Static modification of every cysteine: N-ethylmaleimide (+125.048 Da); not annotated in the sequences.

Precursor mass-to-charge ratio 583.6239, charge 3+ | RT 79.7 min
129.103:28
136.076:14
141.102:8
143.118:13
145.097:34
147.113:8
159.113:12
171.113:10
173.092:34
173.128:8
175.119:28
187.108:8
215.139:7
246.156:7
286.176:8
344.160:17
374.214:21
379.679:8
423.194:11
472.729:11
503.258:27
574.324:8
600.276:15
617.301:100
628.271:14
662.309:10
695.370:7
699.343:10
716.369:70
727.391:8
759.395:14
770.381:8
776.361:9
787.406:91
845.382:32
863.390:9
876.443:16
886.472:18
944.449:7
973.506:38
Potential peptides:
  TALANM[Oxidation]SASVAVNEQAR (prob. 0.99)
Chemical formula: C70H121N23O27S; Backbone bonds with an ion: 11 of 16; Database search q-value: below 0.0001; Protein: Kinesin heavy chain (Khc, P17210); Location: 420-436; Precursor neutral mass: 1747.850 Da
Matched peaks: 143.12 int VA-28 | 145.10 a(2) | 159.11 int SV-28 | 171.11 int VA | 173.09 b(2) | 175.12 y(1) | 187.11 int SV | 246.16 y(2) | 286.18 b(3) | 374.21 y(3) | 503.26 y(4) | 600.28 b(6)-18 | 617.30 y(5) | 699.34 y(6)-17 | 716.37 y(6) | 770.38 y(7)-17 | 776.36 b(8) | 787.41 y(7) | 845.38 b(9)-18 | 863.39 b(9) | 886.47 y(8) | 944.45 b(10)-18 | 973.51 y(9)

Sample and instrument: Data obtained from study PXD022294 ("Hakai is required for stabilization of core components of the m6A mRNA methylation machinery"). This sample is of Drosophila melanogaster origin. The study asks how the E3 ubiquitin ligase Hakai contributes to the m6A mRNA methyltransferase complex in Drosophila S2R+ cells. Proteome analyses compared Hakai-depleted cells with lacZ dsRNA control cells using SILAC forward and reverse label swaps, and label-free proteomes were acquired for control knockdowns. Sample details: strain: S2R+; material: cells; genotype: control knockdown (lacZ dsRNA). Enzyme: trypsin. Fragmentation: HCD; instrument: Q Exactive Plus.